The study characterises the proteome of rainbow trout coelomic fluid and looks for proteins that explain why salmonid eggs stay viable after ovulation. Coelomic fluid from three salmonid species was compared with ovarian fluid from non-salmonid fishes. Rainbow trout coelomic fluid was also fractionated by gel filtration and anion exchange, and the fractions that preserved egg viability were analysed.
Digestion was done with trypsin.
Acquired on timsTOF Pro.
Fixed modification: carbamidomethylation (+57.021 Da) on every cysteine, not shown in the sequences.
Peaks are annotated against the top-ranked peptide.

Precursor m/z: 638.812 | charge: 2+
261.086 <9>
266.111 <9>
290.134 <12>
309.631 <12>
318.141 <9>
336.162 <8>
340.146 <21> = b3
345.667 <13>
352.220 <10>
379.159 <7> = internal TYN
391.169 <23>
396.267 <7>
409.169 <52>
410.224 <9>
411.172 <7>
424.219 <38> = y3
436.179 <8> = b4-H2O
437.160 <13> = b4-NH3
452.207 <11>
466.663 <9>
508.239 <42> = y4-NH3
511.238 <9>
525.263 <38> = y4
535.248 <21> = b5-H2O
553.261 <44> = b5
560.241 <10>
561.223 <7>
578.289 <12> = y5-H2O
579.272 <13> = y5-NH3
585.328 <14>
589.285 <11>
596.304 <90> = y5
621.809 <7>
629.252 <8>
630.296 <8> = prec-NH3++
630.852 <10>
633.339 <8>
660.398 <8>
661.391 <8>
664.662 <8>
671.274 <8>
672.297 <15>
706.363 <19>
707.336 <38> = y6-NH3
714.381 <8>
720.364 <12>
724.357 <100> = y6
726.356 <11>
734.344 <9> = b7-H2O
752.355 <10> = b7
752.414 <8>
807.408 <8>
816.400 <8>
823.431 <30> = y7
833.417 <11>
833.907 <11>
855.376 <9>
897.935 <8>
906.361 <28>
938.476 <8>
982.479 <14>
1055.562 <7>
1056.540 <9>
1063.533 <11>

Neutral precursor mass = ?
1275.609 Da, which is the difference m/z − 1.00728 multiplied by 2.

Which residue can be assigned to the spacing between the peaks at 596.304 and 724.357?
The observed gap, 128.053, agrees with the residue mass of glutamine (Q), 128.059.

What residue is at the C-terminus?
It is lysine (K).

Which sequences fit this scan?
- (-17.03)-QLDNVQATYNK (confidence 0.99)